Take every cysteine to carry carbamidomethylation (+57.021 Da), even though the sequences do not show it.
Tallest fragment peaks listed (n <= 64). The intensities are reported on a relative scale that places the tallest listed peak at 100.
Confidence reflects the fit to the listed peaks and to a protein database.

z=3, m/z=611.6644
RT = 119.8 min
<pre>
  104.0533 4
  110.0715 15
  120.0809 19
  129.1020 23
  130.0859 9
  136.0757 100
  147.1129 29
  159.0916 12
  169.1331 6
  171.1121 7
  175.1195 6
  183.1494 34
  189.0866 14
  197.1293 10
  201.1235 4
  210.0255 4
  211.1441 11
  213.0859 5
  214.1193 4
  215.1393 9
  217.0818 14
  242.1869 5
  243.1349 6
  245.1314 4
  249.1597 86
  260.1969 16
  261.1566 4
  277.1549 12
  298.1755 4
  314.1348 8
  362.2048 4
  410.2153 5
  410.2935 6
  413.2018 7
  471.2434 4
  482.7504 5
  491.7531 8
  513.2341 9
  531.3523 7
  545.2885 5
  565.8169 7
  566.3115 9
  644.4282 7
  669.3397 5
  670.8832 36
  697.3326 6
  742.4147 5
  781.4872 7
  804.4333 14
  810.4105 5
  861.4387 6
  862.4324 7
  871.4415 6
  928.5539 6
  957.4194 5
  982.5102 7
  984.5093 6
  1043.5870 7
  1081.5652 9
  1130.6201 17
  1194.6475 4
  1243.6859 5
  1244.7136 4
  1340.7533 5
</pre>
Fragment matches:
147.1129: y1
260.1969: y2
531.3523: y5
644.4282: y6
781.4872: y7
928.5539: y8
1043.5870: y9
1130.6201: y10
565.8169: y10^2
1243.6859: y11
1340.7533: y12
670.8832: y12^2
277.1549: b2
129.1020: y1-18
130.0859: y1-17
242.1869: y2-18
249.1597: a2
171.1121: int AV
183.1494: int PL-28
189.0866: int SE-28
197.1293: int IT-18
201.1235: int IS
211.1441: int PL
215.1393: int IT
217.0818: int SE
298.1755: int PLS
314.1348: int SEP
413.2018: int PLSD
697.3326: int PLSDFH
110.0715: imm H
120.0809: imm F
136.0757: imm Y
Top candidate: YISEPLSDFHITAVLK (near certain, 99%)
PTMs: none
Formula: C86H133N19O25
Calculated monoisotopic mass: 1831.9720 Da
Precursor mass error: -0.3 ppm
Backbone bonds with an ion: 11 of 15
From protein: FZ domain-containing protein (DPMN_184220, A0A9D4DI38)
Protein positions: 541-556
Order not fixed by the main ion series: Y1-I2, S3-E4, T12-V14

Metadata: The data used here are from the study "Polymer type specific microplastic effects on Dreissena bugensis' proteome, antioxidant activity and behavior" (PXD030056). Derived from Dreissena rostriformis bugensis. Sample conditions: material: digestive gland. The proteins had been digested by trypsin. Mass spectrometer used: Q Exactive HF-X.